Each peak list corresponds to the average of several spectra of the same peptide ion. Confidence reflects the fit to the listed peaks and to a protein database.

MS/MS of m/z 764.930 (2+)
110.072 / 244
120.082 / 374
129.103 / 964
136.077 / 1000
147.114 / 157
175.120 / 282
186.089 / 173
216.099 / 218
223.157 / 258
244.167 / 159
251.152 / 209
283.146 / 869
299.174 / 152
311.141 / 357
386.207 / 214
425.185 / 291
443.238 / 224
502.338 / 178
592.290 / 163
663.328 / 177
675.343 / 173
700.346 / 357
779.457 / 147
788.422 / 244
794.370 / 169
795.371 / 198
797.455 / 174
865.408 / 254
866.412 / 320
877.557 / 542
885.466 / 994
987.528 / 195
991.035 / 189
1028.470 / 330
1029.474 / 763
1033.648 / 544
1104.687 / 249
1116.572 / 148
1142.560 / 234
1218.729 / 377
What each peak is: {"147.114": "y1 +K", "502.338": "y4 +NLK", "877.557": "y7 +IYV", "1033.648": "y9 +GV", "1104.687": "y10 +A", "1218.729": "y11 +N", "311.141": "b2 +YF", "425.185": "b3 +N", "129.103": "y1-H2O", "283.146": "a2", "120.082": "immonium F", "136.077": "immonium Y"}
Proposed peptides:
- YFNAGVIYVNLKK (very strong)
Mods: none | Share of listed intensity explained: 44% | Residues whose order the peaks leave open: Y1-F2, G5-V6, I7-V9, N10-K12

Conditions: Sample species: Escherichia coli. Ions fragmented via HCD.